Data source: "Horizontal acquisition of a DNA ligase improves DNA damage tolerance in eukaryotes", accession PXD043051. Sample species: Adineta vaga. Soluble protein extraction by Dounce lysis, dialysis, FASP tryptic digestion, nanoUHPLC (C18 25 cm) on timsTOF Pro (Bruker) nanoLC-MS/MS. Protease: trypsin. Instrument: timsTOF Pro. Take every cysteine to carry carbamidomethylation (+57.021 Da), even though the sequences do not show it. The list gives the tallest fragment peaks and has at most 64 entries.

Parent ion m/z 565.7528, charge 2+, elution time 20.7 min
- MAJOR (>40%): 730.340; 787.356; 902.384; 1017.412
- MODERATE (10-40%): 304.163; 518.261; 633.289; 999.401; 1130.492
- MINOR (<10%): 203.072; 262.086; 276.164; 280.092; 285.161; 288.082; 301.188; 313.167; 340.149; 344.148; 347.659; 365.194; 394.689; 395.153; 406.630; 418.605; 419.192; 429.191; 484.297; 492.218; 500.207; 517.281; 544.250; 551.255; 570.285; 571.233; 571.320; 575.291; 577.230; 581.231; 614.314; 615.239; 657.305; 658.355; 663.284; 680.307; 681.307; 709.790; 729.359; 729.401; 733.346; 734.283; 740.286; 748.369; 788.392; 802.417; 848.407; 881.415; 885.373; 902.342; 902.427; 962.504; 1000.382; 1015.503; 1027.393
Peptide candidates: {"IDDGPDVDER": "confident, 99%"}
Elemental formula: C45H71N13O21
Monoisotopic mass: 1129.4887 Da
Error: +2.0 ppm
Explained intensity: 66%
Bonds covered: 8 of 9
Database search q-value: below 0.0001
Observed mass: 1129.491 Da
Residues the ladder does not order: E9-R10
Peak assignments: 288.082 internal DDG, 304.163 y2, 344.148 b3, 419.192 y3, 500.207 y9-H2O++, 518.261 y4, 633.289 y5, 730.340 y6, 787.356 y7, 885.373 y8-NH3, 902.384 y8, 999.401 y9-H2O, 1000.382 y9-NH3, 1017.412 y9